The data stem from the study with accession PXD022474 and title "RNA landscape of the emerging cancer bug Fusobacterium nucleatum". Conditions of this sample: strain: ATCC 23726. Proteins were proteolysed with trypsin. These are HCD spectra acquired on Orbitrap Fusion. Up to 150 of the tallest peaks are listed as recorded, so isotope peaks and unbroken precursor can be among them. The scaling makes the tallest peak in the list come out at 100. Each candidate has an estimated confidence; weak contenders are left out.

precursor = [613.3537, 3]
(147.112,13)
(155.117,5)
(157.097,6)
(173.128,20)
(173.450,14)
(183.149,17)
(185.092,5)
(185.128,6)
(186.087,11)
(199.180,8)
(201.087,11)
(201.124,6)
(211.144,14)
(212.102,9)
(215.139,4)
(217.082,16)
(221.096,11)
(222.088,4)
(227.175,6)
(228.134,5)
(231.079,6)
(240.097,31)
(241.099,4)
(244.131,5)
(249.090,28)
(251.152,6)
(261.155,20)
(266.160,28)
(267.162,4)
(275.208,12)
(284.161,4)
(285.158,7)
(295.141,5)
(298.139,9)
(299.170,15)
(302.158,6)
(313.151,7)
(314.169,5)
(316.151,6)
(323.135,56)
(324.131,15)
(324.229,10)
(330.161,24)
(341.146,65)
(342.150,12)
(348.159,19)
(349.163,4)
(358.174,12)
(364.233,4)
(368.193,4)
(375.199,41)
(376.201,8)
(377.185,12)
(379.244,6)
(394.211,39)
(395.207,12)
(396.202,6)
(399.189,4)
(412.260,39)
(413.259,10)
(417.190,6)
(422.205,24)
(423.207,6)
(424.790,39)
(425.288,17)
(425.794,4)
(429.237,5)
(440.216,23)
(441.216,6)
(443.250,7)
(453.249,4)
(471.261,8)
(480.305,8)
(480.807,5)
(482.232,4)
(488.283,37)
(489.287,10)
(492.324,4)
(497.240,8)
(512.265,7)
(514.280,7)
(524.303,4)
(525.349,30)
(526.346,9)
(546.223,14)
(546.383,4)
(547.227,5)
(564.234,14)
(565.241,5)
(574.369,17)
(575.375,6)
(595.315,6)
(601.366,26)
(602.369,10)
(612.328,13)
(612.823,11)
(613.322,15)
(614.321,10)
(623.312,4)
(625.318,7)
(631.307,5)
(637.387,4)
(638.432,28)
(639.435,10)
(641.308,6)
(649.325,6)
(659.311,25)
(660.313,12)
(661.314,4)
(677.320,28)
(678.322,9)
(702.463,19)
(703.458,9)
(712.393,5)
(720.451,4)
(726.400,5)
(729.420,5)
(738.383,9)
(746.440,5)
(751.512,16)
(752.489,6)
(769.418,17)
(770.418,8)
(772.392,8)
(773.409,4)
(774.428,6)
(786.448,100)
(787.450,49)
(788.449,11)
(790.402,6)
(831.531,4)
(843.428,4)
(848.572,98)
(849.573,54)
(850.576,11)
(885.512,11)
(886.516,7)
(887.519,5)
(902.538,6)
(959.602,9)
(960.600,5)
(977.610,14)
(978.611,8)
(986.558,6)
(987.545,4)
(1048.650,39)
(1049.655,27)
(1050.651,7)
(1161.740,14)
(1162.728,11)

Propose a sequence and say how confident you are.
1. M[Oxidation]TVSEIIAEPLIIHKK - 99%

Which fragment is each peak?
y1 (147.11) | b2-CH4SO (185.09) | a2 (221.10) | b2-H2O (231.08) | b2 (249.09) | y2 (275.21) | b3-CH4SO (284.16) | int AEP (298.14) | int IAE (314.17) | int VSE (316.15) | int PLI (324.23) | b3 (348.16) | b3 iso1 (349.16) | int IIH (364.23) | int IHK (379.24) | y3 (412.26) | y3 iso1 (413.26) | y7(2+) (424.79) | y7(2+) iso1 (425.29) | y7(2+) iso2 (425.79) | int VSEI (429.24) | int SEII (443.25) | y8-H2O(2+) (480.31) | y8-H2O(2+) iso1 (480.81) | y4 (525.35) | b5-H2O (546.22) | b5-H2O iso1 (547.23) | b5 (564.23) | b5 iso1 (565.24) | int PLIIH (574.37) | int PLIIH iso1 (575.38) | b6-CH4SO (613.32) | b6-CH4SO iso1 (614.32) | y5 (638.43) | y5 iso1 (639.44) | a6 (649.33) | b6-H2O (659.31) | b6-H2O iso1 (660.31) | b6-H2O iso2 (661.31) | b6 (677.32) | b6 iso1 (678.32) | int PLIIHK (702.46) | b7-CH4SO (726.40) | y6 (751.51) | b7-H2O (772.39) | b14-H2O(2+) (773.41) | b7 (790.40) | y7-NH3 (831.53) | b8-H2O (843.43) | y7 (848.57) | y7 iso1 (849.57) | y7 iso2 (850.58) | y8-H2O (959.60) | y8-H2O iso1 (960.60) | y8 (977.61) | y8 iso1 (978.61) | y9 (1048.65) | y9 iso1 (1049.66) | y9 iso2 (1050.65) | y10 (1161.74)

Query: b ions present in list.
b2, b3, b5, b6 and b7.

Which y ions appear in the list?
y1, y2, y3, y4, y5, y6, y7, y8, y9 and y10.

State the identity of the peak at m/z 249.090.
The signal at m/z 249.090 corresponds to b2, namely the first 2 residues (MT), charge 1+.